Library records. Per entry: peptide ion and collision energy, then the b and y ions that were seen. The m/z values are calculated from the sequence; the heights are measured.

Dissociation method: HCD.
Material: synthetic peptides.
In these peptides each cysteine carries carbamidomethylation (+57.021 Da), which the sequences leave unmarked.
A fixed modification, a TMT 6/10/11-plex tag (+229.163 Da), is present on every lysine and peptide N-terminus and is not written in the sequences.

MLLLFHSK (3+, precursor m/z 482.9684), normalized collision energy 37
300.687 32 y3^2+
361.211 17 b1
374.221 5 y4^2+
376.276 25 y1
463.308 100 y2
474.295 51 b2
492.799 2 b6^2+
543.847 1 y7^2+
587.379 88 b3
600.367 34 y3
700.463 65 b4
747.435 12 y4
847.531 19 b5
860.519 2 y5

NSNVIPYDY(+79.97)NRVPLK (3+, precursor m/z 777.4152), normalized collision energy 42
293.710 3 y3^2+
344.213 32 b1
376.276 47 y1
421.295 6 y5^2+
431.245 23 b2
478.316 3 y6^2+
489.360 14 y2
545.288 100 b3
586.413 87 y3
599.831 24 y7^2+
644.357 92 b4
657.344 3 y8^2+
685.481 17 y4
757.441 59 b5
787.402 25 y10^2+
823.382 5 b11^2+
843.945 3 y11^2+
1132.584 5 b8
1573.798 10 y10

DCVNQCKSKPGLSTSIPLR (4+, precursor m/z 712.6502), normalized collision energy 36
175.119 100 y1
345.197 21 b1
385.256 21 y3
505.228 14 b2
585.372 7 y5
603.330 64 b9^3+
604.296 14 b3
654.688 14 b11^3+
682.347 14 b7^2+
686.420 14 y6
692.383 29 b12^3+
699.438 7 y11^2+
710.754 7 y15^3+
718.339 14 b4
721.394 7 b13^3+
742.954 14 y12^2+
748.768 7 y16^3+
755.076 14 b14^3+
773.452 29 y7
784.087 64 b15^3+
821.782 57 b16^3+
835.134 21 y18^3+
886.536 7 y8
891.827 43 b18^3+
904.492 7 b9^2+
943.557 7 y9
1040.610 71 y10
1175.627 7 b15^2+
1232.169 7 b16^2+

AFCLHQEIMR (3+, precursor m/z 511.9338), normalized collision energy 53
175.119 37 y1
301.207 100 b1
306.159 10 y2
419.243 10 y3
448.276 64 b2
548.286 7 y4
608.306 34 b3
676.345 8 y5
721.390 7 b4

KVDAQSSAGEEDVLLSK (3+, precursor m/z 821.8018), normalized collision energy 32
294.218 7 b1^2+
343.752 4 b2^2+
376.276 40 y1
401.265 100 b3^2+
436.784 12 b4^2+
463.308 84 y2
500.813 42 b5^2+
544.329 32 b6^2+
576.392 67 y3
587.428 14 b1
587.845 37 b7^2+
623.364 19 b8^2+
651.875 25 b9^2+
686.497 4 b2
689.476 50 y4
716.396 25 b10^2+
780.917 11 b11^2+
788.544 18 y5
801.523 33 b3
838.431 61 b12^2+
872.561 11 b4
887.965 7 b13^2+
903.571 12 y6
944.507 3 b14^2+
1000.619 14 b5
1032.614 7 y7
1087.651 6 b6
1161.656 2 y8
1174.683 5 b7
1218.678 9 y9
1245.720 4 b8
1289.715 3 y10
1302.742 3 b9
1376.747 3 y11
1431.784 2 b10
1463.779 2 y12
1662.875 2 y14
1675.854 5 b12

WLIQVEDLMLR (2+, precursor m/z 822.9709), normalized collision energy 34
175.119 40 y1
288.203 4 y2
416.250 63 b1
419.243 6 y3
529.334 55 b2
532.328 100 y4
642.418 41 b3
647.354 19 y5
770.476 30 b4
776.397 9 y6
869.545 14 b5
875.466 14 y7
998.587 9 b6
1003.524 24 y8
1113.614 44 b7
1116.608 27 y9
1226.698 9 b8
1229.692 29 y10
1357.739 7 b9
1470.823 4 b10

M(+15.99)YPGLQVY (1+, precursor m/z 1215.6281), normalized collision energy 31
182.081 6 y1
377.206 83 b1
409.208 5 y3
522.292 3 y4
540.269 87 b2
637.322 5 b3
676.366 100 y6
694.343 19 b4
807.427 41 b5
839.430 45 y7
935.486 71 b6
1034.554 32 b7

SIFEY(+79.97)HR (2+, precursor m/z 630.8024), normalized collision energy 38
175.119 100 y1
312.178 10 y2
317.202 34 b1
430.286 26 b2
543.747 6 b6^2+
555.208 21 y3
577.355 15 b3
684.250 6 y4
706.397 42 b4
831.319 19 y5
944.403 12 y6
949.427 20 b5
1086.486 17 b6

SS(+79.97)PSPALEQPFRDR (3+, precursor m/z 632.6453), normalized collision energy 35
175.119 85 y1
290.146 7 y2
317.202 12 b1
345.688 12 y5^2+
409.717 38 y6^2+
474.238 4 y7^2+
484.201 22 b2
614.825 37 y10^2+
658.341 7 y11^2+
668.285 7 b4
690.368 11 y5
706.868 100 y12^2+
818.427 5 y6
836.375 11 b6
861.409 10 b13^2+
947.469 5 y7
949.459 4 b7
1078.502 4 b8

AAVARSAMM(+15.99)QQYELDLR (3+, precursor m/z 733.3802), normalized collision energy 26
175.119 14 y1
288.203 100 y2
301.207 4 b1
349.729 3 b5^2+
372.244 4 b2
393.245 1 b6^2+
403.230 2 y3
471.313 5 b3
494.284 3 b8^2+
516.314 4 y4
542.350 3 b4
567.802 2 b9^2+
631.831 1 b10^2+
645.357 3 y5
695.860 5 b11^2+
777.392 3 b12^2+
808.420 5 y6
841.913 6 b13^2+
898.455 1 b14^2+
936.479 4 y7
955.969 19 b15^2+
987.561 1 b8
1064.537 3 y8

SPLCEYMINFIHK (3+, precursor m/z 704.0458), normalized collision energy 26
257.171 34 y2^2+
313.713 18 y3^2+
317.202 8 b1
376.276 39 y1
387.247 14 y4^2+
444.269 21 y5^2+
500.811 13 y6^2+
513.335 100 y2
527.339 6 b3
566.331 6 y7^2+
626.419 34 y3
647.863 5 y8^2+
687.370 4 b4
773.487 19 y4
816.412 26 b5
867.931 16 b12^2+
887.530 33 y5
897.468 11 y12^2+
979.476 32 b6
1000.614 10 y6
1110.516 35 b7
1131.655 3 y7
1223.600 14 b8
1337.643 12 b9
1484.712 6 b10
1597.796 5 b11

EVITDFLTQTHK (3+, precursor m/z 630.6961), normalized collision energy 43
257.171 22 y2^2+
307.695 6 y3^2+
359.213 25 b1
376.276 56 y1
422.248 2 y5^2+
458.281 42 b2
513.335 36 y2
571.365 27 b3
614.382 21 y3
672.413 9 b4
742.441 5 y4
787.440 100 b5
843.489 8 y5
934.508 22 b6
1047.592 5 b7

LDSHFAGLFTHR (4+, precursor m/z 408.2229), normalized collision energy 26
156.593 7 y2^2+
175.119 16 y1
207.116 11 y3^2+
280.651 11 y4^2+
312.178 27 y2
337.193 1 y5^2+
341.690 28 b4^2+
343.254 2 b1
362.526 3 y9^3+
365.703 6 y6^2+
391.537 11 y10^3+
401.222 11 y7^2+
413.226 55 y3
415.224 17 b5^2+
450.742 22 b6^2+
458.281 35 b2
474.756 7 y8^2+
479.253 100 b7^2+
535.795 20 b8^2+
545.313 18 b3
560.294 20 y4
609.329 3 b9^2+
673.378 2 y5
682.372 12 b4
730.399 10 y6
801.437 3 y7
957.499 1 b7

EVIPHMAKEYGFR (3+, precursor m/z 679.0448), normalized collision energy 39
175.119 100 y1
322.187 76 y2
359.213 62 b1
379.209 4 y3
403.242 18 b5^2+
458.281 95 b2
542.272 26 y4
550.309 4 y7^2+
571.365 89 b3
668.418 6 b4
684.358 9 y9^2+
732.885 48 y10^2+
747.431 4 b9^2+
805.477 5 b5
838.961 6 y12^2+
931.008 12 b12^2+
1028.573 28 y6
1099.610 9 y7
1230.650 5 y8
1464.762 13 y10